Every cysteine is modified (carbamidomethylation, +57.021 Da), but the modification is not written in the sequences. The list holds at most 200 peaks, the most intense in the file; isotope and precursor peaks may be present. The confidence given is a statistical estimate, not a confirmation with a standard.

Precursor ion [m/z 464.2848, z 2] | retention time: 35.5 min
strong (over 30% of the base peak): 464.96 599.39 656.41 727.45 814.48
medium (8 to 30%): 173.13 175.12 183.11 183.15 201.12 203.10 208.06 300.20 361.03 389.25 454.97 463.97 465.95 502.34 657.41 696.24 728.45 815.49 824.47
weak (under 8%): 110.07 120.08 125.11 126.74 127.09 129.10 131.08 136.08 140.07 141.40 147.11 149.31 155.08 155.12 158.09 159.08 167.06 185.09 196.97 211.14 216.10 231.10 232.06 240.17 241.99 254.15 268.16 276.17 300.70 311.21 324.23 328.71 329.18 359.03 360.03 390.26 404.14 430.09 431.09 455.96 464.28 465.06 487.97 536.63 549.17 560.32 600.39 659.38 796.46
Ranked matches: {"LSAGPIITR": "firm"}
Elemental formula: C41H74N12O12; Share of listed intensity explained: 66%; Organism: Homo sapiens; Residues the ladder does not order: none
Ions assigned:
  127.09 internal GP-28
  131.08 internal SA-28
  155.08 internal GP
  158.09 y1-17
  159.08 internal SA
  173.13 a2
  175.12 y1
  183.11 b2-18
  183.15 internal PI-28
  201.12 b2
  211.14 internal PI
  216.10 internal SAG
  254.15 b3-18
  268.16 internal GPI
  276.17 y2
  300.20 y5^2
  300.70 y5^2+i
  324.23 internal PII
  328.71 y6^2
  329.18 b4
  389.25 y3
  390.26 y3+i
  502.34 y4
  599.39 y5
  600.39 y5+i
  656.41 y6
  657.41 y6+i
  727.45 y7
  728.45 y7+i
  796.46 y8-18
  814.48 y8
  815.49 y8+i

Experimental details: Taxonomy: Homo sapiens. The data were collected using HCD fragmentation.